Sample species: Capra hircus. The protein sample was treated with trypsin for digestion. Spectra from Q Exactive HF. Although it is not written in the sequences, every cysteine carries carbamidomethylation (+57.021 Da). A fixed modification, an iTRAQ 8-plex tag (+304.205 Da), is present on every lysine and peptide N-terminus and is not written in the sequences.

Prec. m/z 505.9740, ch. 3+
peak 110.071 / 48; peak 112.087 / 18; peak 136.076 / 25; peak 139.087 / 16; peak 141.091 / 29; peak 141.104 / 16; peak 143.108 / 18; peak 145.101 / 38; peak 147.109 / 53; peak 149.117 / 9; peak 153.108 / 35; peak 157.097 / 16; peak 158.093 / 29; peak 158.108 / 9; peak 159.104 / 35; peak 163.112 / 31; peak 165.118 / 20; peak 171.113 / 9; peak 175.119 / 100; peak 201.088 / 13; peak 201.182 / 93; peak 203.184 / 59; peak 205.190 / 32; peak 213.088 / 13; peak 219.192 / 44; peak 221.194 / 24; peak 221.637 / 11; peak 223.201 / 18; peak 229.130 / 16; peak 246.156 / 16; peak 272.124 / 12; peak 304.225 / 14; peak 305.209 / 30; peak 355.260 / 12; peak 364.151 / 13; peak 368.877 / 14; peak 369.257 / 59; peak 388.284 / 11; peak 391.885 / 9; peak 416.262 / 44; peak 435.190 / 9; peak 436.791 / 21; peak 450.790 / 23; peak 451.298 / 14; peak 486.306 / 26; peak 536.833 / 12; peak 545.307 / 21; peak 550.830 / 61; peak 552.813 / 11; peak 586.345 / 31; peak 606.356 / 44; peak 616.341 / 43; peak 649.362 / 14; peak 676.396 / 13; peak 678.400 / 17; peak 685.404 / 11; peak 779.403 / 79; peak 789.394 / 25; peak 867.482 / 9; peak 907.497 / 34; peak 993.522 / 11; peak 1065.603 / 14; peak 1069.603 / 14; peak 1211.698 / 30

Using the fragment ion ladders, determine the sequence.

Precursor neutral mass is 1514.900 Da (m/z 505.9740, charge state 3+).

For the y series, read from the C-terminus and start from water plus a proton (19.018):
y1 175.119: +156.101 = R
y2 246.156: +71.037 = A
y4 416.262: +170.106 = a gap that may be A + V, or G + L/I (this step gives no order)
y5 545.307: +129.045 = E
y6 616.341: +71.034 = A
y7 779.403: +163.062 = Y
From the last y ion to the whole peptide (MH+): 736.50 = K(+304.21) with the terminal +304.21

So far the sequence reads KYAE{170.106}AR, with masses in place of the unread parts.

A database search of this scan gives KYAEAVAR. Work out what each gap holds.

AV weighs 170.106, for the gap of 170.106.
Calculated mass 1514.903 Da; observed 1514.900 Da.

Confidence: confident, 99%
Peak annotations:
- 112.087: Imm-R-NH3
- 136.076: Imm-Y
- 158.093: y1-NH3
- 175.119: y1
- 229.130: y2-NH3
- 246.156: y2
- 272.124: internal AEA
- 305.209: intact tag
- 364.151: internal YAE
- 369.257: b1++
- 416.262: y4
- 435.190: internal YAEA
- 450.790: b2++
- 486.306: b3++
- 545.307: y5
- 550.830: b4++
- 586.345: b5++
- 616.341: y6
- 779.403: y7